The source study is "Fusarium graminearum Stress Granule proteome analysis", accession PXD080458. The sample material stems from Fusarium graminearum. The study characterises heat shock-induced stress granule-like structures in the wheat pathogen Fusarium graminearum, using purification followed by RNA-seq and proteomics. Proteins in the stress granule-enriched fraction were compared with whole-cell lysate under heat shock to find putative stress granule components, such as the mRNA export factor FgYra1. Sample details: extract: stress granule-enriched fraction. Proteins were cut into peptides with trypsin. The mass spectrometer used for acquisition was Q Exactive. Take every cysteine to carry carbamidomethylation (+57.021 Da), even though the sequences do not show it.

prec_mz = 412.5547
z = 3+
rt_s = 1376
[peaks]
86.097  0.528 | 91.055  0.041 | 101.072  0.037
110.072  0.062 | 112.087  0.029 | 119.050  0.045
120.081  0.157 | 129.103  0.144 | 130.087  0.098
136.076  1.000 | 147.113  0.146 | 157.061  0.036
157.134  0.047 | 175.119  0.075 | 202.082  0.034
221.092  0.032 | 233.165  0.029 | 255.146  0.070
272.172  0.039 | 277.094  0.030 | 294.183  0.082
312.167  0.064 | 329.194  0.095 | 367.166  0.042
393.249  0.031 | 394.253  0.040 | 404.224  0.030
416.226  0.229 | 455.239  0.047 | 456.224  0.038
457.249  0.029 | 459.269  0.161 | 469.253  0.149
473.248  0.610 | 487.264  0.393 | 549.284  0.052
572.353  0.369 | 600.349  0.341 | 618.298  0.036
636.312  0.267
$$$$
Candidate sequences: {"RGVSSLYGSGPR": "very high"}
Modifications: none; Matched intensity: 80%; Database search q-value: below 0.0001
Ion assignments: 86.097 (imm(L/I)) | 112.087 (imm(R-NH3)) | 136.076 (imm(Y)) | 175.119 (y(1)) | 202.082 (int(GSG)) | 221.092 (int(YG)) | 255.146 (y(2)-NH3) | 272.172 (y(2)) | 312.167 (y(3)-NH3) | 329.194 (y(3)) | 416.226 (y(4)) | 455.239 (y(5)-H2O) | 456.224 (y(5)-NH3) | 459.269 (a(5)) | 469.253 (b(5)-H2O) | 473.248 (y(5)) | 487.264 (b(5)) | 572.353 (a(6)) | 600.349 (b(6)) | 618.298 (y(6)-H2O) | 636.312 (y(6))